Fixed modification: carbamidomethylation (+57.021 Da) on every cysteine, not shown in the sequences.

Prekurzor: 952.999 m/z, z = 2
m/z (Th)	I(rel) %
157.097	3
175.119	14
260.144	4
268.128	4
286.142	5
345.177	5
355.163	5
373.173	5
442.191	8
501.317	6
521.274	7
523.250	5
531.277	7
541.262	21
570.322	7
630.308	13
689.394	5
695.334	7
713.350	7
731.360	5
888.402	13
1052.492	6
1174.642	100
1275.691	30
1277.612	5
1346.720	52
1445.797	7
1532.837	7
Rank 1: SPTSSVATPSSTISTPTKR
Match confidence: 0.99
Modified residues: none
Explained intensity: 83%
Bonds covered: 9 of 18
Species: Mus musculus
Measured neutral mass: 1903.983 Da
Order taken from the database: S1-T3, P9-I13, S14-T15, P16-K18
Labelled peaks: 157.097 a(2), 175.119 y(1), 268.128 b(3)-H2O, 286.142 b(3), 345.177 a(4), 355.163 b(4)-H2O, 373.173 b(4), 442.191 b(5)-H2O, 501.317 y(4), 541.262 b(6)-H2O, 630.308 b(7), 689.394 y(6), 713.350 b(8)-H2O, 731.360 b(8), 1174.642 y(11), 1275.691 y(12), 1346.720 y(13), 1445.797 y(14), 1532.837 y(15)

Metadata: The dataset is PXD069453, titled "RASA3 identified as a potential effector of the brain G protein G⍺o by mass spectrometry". Origin (species): Mus musculus. Sample details: material: whole brain lysate immunoprecipitate; treatment: anti-Gαo IP, GDP; dose: 100 µM nucleotide; extract: gel plug in-gel tryptic digest. The digestion used trypsin. Which instrument? Q Exactive Plus.